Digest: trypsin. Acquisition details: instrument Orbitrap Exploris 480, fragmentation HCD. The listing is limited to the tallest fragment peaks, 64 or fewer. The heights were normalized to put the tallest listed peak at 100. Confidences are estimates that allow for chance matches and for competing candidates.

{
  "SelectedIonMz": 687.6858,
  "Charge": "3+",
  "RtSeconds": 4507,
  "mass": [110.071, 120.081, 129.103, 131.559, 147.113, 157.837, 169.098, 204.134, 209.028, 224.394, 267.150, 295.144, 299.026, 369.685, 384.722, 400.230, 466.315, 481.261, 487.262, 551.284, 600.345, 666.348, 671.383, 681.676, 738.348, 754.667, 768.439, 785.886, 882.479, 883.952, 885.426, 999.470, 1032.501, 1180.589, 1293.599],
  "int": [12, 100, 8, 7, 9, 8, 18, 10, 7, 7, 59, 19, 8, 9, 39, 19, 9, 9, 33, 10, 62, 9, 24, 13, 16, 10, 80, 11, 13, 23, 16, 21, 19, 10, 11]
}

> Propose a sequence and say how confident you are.
FFPVHFQEFNPALSPQR
Probability correct: 99%

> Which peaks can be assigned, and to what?
120.081 (immonium F); 768.439 (y7); 600.345 (y5); 267.150 (a2); 384.722 (y7++); 487.262 (y4); 671.383 (y6); 883.952 (y15++); 295.144 (b2); 1032.501 (b8); 400.230 (y3); 169.098 (PA internal); 681.676 (parent-H2O+++); 882.479 (y8); 110.071 (immonium H); 785.886 (y13++); 1293.599 (b10)

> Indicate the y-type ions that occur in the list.
y3, y4, y5, y6, y7, y8, y13 and y15.